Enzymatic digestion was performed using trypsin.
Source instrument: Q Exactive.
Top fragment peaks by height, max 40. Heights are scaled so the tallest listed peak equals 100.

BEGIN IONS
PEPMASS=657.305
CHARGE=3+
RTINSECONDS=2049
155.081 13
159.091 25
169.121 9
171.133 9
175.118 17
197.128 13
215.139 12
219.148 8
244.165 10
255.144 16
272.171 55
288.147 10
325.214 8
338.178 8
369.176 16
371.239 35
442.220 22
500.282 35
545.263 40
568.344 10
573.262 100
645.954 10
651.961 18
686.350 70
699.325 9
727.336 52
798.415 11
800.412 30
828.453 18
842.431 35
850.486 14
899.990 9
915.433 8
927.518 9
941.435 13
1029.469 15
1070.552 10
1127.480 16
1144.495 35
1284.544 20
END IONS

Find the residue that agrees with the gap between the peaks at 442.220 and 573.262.
Spacing 131.042 -> methionine (M), residue mass 131.040.

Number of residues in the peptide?
Number of residues: 17.

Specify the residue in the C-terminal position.
The residue is arginine (R).

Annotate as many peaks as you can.
175.118 = y1; 272.171 = y2; 371.239 = y3; 500.282 = y4; 686.350 = y5; 800.412 = y6; 915.433 = y7; 1029.469 = y8; 1144.495 = y9; 699.325 = y12^2; 288.147 = b2; 442.220 = b4; 573.262 = b5; 727.336 = b7; 941.435 = b9; 1284.544 = b12; 255.144 = y2-17; 1127.480 = y9-17; 545.263 = a5; 155.081 = int(PG); 197.128 = int(VP); 369.176 = int(PGVD); 159.091 = Imm-W

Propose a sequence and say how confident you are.
- RMPGMPGVDNDNWEVPR [99%]

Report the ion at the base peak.
m/z 573.262 is identified as b5, representing the first 5 residues (RMPGM), charge 1+.